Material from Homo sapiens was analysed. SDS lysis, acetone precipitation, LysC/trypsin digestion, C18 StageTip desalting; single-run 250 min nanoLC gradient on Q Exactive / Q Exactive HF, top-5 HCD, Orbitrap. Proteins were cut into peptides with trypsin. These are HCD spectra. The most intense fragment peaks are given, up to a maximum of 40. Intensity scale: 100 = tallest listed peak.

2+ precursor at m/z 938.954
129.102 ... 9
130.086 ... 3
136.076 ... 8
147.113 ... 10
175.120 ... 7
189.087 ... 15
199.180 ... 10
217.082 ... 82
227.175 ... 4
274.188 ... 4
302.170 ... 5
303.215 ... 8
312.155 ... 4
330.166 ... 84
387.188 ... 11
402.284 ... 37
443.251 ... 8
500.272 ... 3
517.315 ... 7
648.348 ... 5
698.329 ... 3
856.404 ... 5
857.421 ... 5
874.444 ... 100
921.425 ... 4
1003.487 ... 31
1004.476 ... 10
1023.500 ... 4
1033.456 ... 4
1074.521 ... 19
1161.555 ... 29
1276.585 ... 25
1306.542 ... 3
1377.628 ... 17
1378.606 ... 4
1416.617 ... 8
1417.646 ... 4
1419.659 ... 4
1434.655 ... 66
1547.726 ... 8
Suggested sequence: SELLGTDSAEPEMDVRK
Conf.: 99%
PTMs: none | Chemical formula: C77H129N21O31S | Intensity explained: 91% | Species: Homo sapiens | Residues the ladder does not order: S1-E2, P11-E12
Annotated peaks:
129.102 ... 9 = y1-H2O
130.086 ... 3 = y1-NH3
136.076 ... 8 = ?
147.113 ... 10 = y1
175.120 ... 7 = ?
189.087 ... 15 = a2
199.180 ... 10 = internal LL-CO
217.082 ... 82 = b2
227.175 ... 4 = internal LL
274.188 ... 4 = ?
302.170 ... 5 = a3
303.215 ... 8 = y2
312.155 ... 4 = b3-H2O
330.166 ... 84 = b3
387.188 ... 11 = internal LGTD
402.284 ... 37 = y3
443.251 ... 8 = b4
500.272 ... 3 = b5
517.315 ... 7 = y4
648.348 ... 5 = y5
698.329 ... 3 = b7-H2O
856.404 ... 5 = b9-H2O
857.421 ... 5 = y7-NH3
874.444 ... 100 = y7
921.425 ... 4 = ?
1003.487 ... 31 = y8
1004.476 ... 10 = ?
1023.500 ... 4 = ?
1033.456 ... 4 = ?
1074.521 ... 19 = y9
1161.555 ... 29 = y10
1276.585 ... 25 = y11
1306.542 ... 3 = ?
1377.628 ... 17 = y12
1378.606 ... 4 = ?
1416.617 ... 8 = ?
1417.646 ... 4 = y13-NH3
1419.659 ... 4 = ?
1434.655 ... 66 = y13
1547.726 ... 8 = y14